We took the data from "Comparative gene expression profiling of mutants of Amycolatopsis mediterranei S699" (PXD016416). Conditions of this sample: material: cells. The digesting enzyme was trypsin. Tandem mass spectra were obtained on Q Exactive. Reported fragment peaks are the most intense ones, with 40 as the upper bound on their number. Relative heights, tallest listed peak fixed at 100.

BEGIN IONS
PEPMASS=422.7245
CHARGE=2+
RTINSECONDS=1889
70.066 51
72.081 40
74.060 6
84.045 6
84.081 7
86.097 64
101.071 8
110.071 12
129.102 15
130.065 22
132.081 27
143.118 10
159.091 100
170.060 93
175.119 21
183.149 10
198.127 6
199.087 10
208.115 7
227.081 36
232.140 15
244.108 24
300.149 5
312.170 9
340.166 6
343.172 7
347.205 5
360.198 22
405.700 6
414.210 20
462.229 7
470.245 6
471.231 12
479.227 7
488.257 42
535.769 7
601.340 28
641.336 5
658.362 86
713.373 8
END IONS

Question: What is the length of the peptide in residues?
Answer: Residue count: 7.

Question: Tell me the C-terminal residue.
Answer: R = arginine.

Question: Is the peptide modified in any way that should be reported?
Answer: No, nothing to report.

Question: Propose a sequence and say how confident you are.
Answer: WGLQQGR
Assignment confidence: firm, 99%

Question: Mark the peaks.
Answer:
- 84.045: immonium Q-NH3
- 86.097: immonium L/I
- 101.071: immonium Q
- 159.091: immonium W
- 175.119: y1
- 232.140: y2
- 244.108: b2
- 343.172: y3-NH3
- 360.198: y3
- 414.210: prec-NH3++
- 470.245: y4-H2O
- 471.231: y4-NH3
- 488.257: y4
- 601.340: y5
- 641.336: y6-NH3
- 658.362: y6